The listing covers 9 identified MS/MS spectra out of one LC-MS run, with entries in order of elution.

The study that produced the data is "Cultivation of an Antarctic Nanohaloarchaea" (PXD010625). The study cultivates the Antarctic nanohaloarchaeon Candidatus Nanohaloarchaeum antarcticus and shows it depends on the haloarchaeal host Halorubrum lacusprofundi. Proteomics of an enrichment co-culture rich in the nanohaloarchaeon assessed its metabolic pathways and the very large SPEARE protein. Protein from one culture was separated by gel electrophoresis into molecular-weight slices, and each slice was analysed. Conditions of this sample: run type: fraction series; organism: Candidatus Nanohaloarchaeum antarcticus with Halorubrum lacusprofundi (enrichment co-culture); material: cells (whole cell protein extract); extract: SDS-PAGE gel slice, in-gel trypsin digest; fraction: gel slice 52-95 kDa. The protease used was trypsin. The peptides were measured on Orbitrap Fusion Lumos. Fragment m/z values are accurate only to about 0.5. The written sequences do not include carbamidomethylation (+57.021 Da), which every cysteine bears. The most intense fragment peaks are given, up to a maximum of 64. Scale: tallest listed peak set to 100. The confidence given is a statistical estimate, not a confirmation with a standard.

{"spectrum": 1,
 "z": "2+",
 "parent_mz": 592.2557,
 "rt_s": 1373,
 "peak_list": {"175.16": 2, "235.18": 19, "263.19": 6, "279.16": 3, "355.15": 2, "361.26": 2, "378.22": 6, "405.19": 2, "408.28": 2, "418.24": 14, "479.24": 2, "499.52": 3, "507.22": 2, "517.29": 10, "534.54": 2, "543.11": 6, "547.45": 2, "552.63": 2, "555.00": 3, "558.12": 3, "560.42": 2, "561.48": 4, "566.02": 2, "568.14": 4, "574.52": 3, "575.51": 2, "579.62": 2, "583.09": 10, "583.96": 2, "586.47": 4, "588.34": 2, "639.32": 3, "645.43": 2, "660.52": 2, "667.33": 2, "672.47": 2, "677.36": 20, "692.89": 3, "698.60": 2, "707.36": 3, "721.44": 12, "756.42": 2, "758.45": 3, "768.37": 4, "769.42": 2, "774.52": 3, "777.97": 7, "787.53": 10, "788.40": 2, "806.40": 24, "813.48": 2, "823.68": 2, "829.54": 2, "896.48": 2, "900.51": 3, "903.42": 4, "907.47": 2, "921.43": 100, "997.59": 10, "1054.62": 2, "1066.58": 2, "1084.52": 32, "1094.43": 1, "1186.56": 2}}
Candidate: VYDECVGGER
Posterior probability: 0.99
Ions assigned:
| m/z | ion |
|---|---|
| 175.16 | y1 |
| 361.26 | y3 |
| 418.24 | y4 |
| 517.29 | y5 |
| 677.36 | y6 |
| 806.40 | y7 |
| 921.43 | y8 |
| 1084.52 | y9 |
| 263.19 | b2 |
| 378.22 | b3 |
| 667.33 | b5 |
| 903.42 | y8-H2O |
| 1066.58 | y9-H2O |
| 235.18 | a2 |
| 639.32 | a5 |
| 583.09 | prec-H2O++ |

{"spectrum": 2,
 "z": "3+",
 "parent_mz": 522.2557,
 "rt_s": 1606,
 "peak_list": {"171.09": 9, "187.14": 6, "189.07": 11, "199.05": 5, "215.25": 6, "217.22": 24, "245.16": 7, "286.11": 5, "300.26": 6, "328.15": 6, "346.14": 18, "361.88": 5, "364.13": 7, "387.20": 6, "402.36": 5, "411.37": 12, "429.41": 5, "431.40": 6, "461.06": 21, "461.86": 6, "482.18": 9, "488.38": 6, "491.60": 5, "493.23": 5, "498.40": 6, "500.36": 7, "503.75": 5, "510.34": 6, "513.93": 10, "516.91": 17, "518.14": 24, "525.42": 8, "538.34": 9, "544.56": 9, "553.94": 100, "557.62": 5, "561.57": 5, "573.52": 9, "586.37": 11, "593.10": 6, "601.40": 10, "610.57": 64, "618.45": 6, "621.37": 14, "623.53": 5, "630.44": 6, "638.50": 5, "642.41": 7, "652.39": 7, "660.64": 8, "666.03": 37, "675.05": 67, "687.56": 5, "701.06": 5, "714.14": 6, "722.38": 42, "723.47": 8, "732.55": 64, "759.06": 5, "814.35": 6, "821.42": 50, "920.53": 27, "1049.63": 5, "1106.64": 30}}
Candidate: TDELGEVVTKECGK
Posterior probability: 0.99
Ions assigned:
| m/z | ion |
|---|---|
| 493.23 | y4 |
| 621.37 | y5 |
| 722.38 | y6 |
| 361.88 | y6++ |
| 821.42 | y7 |
| 411.37 | y7++ |
| 920.53 | y8 |
| 461.06 | y8++ |
| 1049.63 | y9 |
| 525.42 | y9++ |
| 1106.64 | y10 |
| 553.94 | y10++ |
| 610.57 | y11++ |
| 675.05 | y12++ |
| 732.55 | y13++ |
| 217.22 | b2 |
| 346.14 | b3 |
| 187.14 | y2-NH3 |
| 666.03 | y12-H2O++ |
| 199.05 | b2-H2O |
| 328.15 | b3-H2O |
| 189.07 | a2 |
| 601.40 | b11++ or y11-H2O++ |

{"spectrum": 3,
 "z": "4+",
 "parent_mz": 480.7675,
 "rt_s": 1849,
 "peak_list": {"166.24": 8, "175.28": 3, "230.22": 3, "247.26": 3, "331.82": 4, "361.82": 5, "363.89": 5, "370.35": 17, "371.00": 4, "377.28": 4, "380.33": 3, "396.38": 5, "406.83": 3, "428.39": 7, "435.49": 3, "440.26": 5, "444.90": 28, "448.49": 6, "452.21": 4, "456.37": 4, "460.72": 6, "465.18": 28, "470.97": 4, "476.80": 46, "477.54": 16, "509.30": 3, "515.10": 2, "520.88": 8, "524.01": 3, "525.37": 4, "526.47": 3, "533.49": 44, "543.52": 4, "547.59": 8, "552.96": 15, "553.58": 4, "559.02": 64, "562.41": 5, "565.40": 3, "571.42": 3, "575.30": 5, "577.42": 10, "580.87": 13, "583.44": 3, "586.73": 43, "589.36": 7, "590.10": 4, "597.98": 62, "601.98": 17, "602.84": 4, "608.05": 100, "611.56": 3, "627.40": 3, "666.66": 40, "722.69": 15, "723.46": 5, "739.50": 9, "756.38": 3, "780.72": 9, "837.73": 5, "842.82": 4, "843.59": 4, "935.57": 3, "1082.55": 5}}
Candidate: VM[+15.9949]NDLHEIGGVPVVLRR
Posterior probability: 0.99
Ions assigned:
| m/z | ion |
|---|---|
| 175.28 | y1 |
| 543.52 | y4 |
| 739.50 | y6 |
| 370.35 | y6++ |
| 448.49 | y8++ |
| 533.49 | y10++ |
| 597.98 | y11++ |
| 666.66 | y12++ |
| 444.90 | y12+++ |
| 780.72 | y14++ |
| 520.88 | y14+++ |
| 559.02 | y15+++ |
| 608.05 | y16+++ |
| 247.26 | b2 |
| 589.36 | b5 |
| 1082.55 | b10 |
| 722.69 | y13++ or y6-NH3 |

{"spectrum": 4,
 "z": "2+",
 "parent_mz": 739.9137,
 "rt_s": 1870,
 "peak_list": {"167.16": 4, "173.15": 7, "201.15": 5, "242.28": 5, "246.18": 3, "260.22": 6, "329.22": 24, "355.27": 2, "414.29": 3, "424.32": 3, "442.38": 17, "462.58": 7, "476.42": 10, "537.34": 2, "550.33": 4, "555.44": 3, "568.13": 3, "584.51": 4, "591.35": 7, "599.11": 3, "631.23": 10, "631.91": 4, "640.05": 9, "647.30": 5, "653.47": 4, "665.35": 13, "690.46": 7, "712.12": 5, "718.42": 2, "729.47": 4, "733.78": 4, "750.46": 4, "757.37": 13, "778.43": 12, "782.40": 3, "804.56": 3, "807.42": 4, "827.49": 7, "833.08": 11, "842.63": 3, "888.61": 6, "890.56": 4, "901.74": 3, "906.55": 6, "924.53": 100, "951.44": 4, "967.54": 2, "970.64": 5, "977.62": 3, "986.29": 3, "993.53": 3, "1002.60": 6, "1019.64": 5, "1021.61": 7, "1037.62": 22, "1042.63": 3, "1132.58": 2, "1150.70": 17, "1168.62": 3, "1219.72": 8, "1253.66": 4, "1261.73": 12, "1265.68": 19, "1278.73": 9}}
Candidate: TVQIIPHVTDDIK
Posterior probability: 0.99
Ions assigned:
| m/z | ion |
|---|---|
| 260.22 | y2 |
| 591.35 | y5 |
| 690.46 | y6 |
| 827.49 | y7 |
| 924.53 | y8 |
| 1037.62 | y9 |
| 1150.70 | y10 |
| 1278.73 | y11 |
| 640.05 | y11++ |
| 201.15 | b2 |
| 329.22 | b3 |
| 442.38 | b4 |
| 555.44 | b5 |
| 888.61 | b8 |
| 1219.72 | b11 |
| 242.28 | y2-H2O |
| 906.55 | y8-H2O |
| 1019.64 | y9-H2O |
| 1261.73 | y11-NH3 |
| 424.32 | b4-H2O |
| 537.34 | b5-H2O |
| 173.15 | a2 |

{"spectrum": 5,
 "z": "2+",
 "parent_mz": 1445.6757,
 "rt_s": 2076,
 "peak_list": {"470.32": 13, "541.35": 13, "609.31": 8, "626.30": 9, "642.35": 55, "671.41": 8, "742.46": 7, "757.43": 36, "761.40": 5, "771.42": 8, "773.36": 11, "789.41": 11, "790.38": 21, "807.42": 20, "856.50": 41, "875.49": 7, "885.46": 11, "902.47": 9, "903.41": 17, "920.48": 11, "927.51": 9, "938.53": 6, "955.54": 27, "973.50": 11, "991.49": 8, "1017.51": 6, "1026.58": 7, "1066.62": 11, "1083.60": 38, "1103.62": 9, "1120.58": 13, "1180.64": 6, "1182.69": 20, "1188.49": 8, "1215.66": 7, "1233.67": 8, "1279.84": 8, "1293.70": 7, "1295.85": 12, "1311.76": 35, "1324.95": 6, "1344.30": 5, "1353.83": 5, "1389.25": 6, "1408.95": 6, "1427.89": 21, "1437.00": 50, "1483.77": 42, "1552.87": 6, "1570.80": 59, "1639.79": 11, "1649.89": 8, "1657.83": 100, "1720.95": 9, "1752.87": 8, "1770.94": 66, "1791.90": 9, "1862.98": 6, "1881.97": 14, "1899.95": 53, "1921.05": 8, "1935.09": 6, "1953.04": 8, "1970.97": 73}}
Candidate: NAEGGTNYLAELSSGDEVQVVDTAGHTR
Posterior probability: 0.99
Ions assigned:
| m/z | ion |
|---|---|
| 470.32 | y4 |
| 541.35 | y5 |
| 642.35 | y6 |
| 757.43 | y7 |
| 856.50 | y8 |
| 955.54 | y9 |
| 1083.60 | y10 |
| 1182.69 | y11 |
| 1311.76 | y12 |
| 1483.77 | y14 |
| 742.46 | y14++ |
| 1570.80 | y15 |
| 1657.83 | y16 |
| 1770.94 | y17 |
| 1899.95 | y18 |
| 1970.97 | y19 |
| 807.42 | b8 |
| 920.48 | b9 |
| 991.49 | b10 |
| 1120.58 | b11 |
| 1233.67 | b12 |
| 938.53 | y9-NH3 |
| 1066.62 | y10-NH3 |
| 1293.70 | y12-H2O |
| 1552.87 | y15-H2O |
| 1639.79 | y16-H2O |
| 1752.87 | y17-H2O |
| 1881.97 | y18-H2O |
| 1953.04 | y19-H2O |
| 1279.84 | y25-H2O++ |
| 1344.30 | y26-H2O++ |
| 626.30 | b7-H2O |
| 789.41 | b8-H2O |
| 790.38 | b8-NH3 |
| 902.47 | b9-H2O |
| 903.41 | b9-NH3 |
| 973.50 | b10-H2O |
| 1103.62 | b11-NH3 |
| 1215.66 | b12-H2O |
| 1437.00 | prec-H2O++ |

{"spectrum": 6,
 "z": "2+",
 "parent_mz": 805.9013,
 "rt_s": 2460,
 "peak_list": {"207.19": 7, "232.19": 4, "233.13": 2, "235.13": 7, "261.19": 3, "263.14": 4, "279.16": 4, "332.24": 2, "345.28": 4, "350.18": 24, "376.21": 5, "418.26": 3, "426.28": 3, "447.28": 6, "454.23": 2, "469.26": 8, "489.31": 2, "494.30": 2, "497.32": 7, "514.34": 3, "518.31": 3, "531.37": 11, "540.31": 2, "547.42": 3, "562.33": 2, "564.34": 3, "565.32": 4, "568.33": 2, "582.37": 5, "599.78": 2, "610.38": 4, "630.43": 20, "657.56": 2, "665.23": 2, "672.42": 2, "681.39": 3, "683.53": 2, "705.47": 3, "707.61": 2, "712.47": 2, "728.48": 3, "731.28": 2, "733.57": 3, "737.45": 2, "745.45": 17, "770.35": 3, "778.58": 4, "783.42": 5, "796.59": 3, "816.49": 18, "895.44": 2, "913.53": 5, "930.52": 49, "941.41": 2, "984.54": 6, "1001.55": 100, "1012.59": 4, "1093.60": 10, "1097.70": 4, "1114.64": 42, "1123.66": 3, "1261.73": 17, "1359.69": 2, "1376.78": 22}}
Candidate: AYDFLANADVWLGR
Posterior probability: 0.99
Ions assigned:
| m/z | ion |
|---|---|
| 232.19 | y2 |
| 345.28 | y3 |
| 531.37 | y4 |
| 630.43 | y5 |
| 745.45 | y6 |
| 816.49 | y7 |
| 930.52 | y8 |
| 1001.55 | y9 |
| 1114.64 | y10 |
| 1261.73 | y11 |
| 1376.78 | y12 |
| 235.13 | b2 |
| 350.18 | b3 |
| 497.32 | b4 |
| 610.38 | b5 |
| 681.39 | b6 |
| 514.34 | y4-NH3 |
| 728.48 | y6-NH3 |
| 913.53 | y8-NH3 |
| 984.54 | y9-NH3 |
| 1097.70 | y10-NH3 |
| 1359.69 | y12-NH3 |
| 332.24 | b3-H2O |
| 207.19 | a2 |
| 469.26 | a4 |
| 582.37 | a5 |

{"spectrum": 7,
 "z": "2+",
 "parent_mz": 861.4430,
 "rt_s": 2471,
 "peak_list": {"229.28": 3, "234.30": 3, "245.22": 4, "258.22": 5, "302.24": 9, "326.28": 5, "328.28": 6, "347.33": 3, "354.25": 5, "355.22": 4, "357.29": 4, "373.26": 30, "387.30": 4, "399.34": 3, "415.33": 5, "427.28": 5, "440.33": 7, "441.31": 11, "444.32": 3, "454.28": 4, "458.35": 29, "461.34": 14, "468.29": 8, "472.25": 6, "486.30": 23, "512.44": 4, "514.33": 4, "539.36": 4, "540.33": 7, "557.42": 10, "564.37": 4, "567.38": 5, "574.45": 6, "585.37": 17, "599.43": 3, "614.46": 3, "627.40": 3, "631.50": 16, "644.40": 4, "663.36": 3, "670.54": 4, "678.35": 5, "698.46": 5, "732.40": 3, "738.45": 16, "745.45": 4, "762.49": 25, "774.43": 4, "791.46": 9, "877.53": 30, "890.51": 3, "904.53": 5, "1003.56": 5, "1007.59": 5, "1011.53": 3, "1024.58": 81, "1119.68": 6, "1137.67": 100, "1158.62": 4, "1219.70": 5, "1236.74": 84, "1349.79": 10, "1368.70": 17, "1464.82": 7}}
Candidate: AGEDIVIFDMGLNLSK
Posterior probability: 0.99
Ions assigned:
| m/z | ion |
|---|---|
| 234.30 | y2 |
| 347.33 | y3 |
| 461.34 | y4 |
| 574.45 | y5 |
| 631.50 | y6 |
| 762.49 | y7 |
| 877.53 | y8 |
| 1024.58 | y9 |
| 1137.67 | y10 |
| 1236.74 | y11 |
| 1349.79 | y12 |
| 1464.82 | y13 |
| 258.22 | b3 |
| 373.26 | b4 |
| 486.30 | b5 |
| 585.37 | b6 |
| 698.46 | b7 |
| 444.32 | y4-NH3 |
| 614.46 | y6-NH3 |
| 745.45 | y7-NH3 |
| 1007.59 | y9-NH3 |
| 1119.68 | y10-H2O |
| 1219.70 | y11-NH3 |
| 468.29 | b5-H2O |
| 567.38 | b6-H2O |
| 458.35 | a5 |
| 670.54 | a7 |
| 557.42 | y5-NH3 or a6 |

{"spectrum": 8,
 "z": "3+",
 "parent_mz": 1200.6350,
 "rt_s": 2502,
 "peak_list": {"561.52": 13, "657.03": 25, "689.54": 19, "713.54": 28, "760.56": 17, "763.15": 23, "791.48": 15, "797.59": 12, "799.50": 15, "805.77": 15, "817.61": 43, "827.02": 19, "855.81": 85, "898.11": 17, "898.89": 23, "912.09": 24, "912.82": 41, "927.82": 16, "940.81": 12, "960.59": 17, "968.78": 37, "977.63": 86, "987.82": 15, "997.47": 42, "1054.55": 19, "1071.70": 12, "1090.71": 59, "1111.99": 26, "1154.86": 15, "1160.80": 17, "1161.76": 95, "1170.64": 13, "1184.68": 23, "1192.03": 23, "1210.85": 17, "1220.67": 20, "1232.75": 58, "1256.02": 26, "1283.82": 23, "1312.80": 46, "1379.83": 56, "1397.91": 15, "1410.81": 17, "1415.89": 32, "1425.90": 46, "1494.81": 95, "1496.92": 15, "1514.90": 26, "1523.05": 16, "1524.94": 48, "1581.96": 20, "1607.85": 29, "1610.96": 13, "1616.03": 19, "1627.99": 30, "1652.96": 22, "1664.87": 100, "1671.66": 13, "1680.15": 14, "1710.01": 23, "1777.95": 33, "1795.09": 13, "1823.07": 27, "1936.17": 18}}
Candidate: IKQSVEDADRAVIVGAGLLGIDFAAICGAQDVEAK
Posterior probability: 0.99
Ions assigned:
| m/z | ion |
|---|---|
| 561.52 | y5 |
| 689.54 | y6 |
| 760.56 | y7 |
| 817.61 | y8 |
| 977.63 | y9 |
| 1090.71 | y10 |
| 1161.76 | y11 |
| 1232.75 | y12 |
| 1379.83 | y13 |
| 1494.81 | y14 |
| 1607.85 | y15 |
| 1664.87 | y16 |
| 1777.95 | y17 |
| 1523.05 | y30++ |
| 1616.03 | y32++ |
| 1680.15 | y33++ |
| 1312.80 | b12 |
| 657.03 | b12++ |
| 1425.90 | b13 |
| 713.54 | b13++ |
| 1524.94 | b14 |
| 763.15 | b14++ |
| 1581.96 | b15 |
| 791.48 | b15++ |
| 1652.96 | b16 |
| 827.02 | b16++ |
| 1710.01 | b17 |
| 855.81 | b17++ |
| 1823.07 | b18 |
| 912.09 | b18++ |
| 1936.17 | b19 |
| 968.78 | b19++ |
| 997.47 | b20++ |
| 1184.68 | b23++ |
| 1256.02 | b25++ |
| 799.50 | y8-H2O |
| 1397.91 | a13 |
| 1496.92 | a14 |

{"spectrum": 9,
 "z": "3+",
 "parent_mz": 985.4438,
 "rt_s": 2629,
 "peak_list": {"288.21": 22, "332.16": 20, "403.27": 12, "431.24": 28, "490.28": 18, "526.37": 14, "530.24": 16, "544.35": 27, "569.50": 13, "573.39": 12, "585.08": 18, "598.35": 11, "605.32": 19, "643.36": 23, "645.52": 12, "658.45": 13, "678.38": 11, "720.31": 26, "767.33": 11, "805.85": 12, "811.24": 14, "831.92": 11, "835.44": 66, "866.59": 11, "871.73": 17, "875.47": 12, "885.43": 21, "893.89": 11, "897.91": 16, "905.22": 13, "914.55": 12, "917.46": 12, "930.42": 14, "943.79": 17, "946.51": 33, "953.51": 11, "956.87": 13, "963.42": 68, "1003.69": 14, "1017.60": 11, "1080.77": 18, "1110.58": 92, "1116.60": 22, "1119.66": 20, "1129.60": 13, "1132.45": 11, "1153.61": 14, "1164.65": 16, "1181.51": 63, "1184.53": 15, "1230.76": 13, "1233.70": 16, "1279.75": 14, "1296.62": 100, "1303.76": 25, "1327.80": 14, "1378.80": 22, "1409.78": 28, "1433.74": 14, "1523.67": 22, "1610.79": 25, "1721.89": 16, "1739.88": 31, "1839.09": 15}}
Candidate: TDDVLVTADWVESNLDAFQDDDSDLR
Posterior probability: 0.99
Ions assigned:
| m/z | ion |
|---|---|
| 288.21 | y2 |
| 403.27 | y3 |
| 490.28 | y4 |
| 605.32 | y5 |
| 720.31 | y6 |
| 835.44 | y7 |
| 963.42 | y8 |
| 1110.58 | y9 |
| 1181.51 | y10 |
| 1296.62 | y11 |
| 1409.78 | y12 |
| 1523.67 | y13 |
| 1610.79 | y14 |
| 805.85 | y14++ |
| 1739.88 | y15 |
| 332.16 | b3 |
| 431.24 | b4 |
| 544.35 | b5 |
| 643.36 | b6 |
| 930.42 | b9 |
| 1116.60 | b10 |
| 946.51 | y8-NH3 |
| 526.37 | b5-H2O |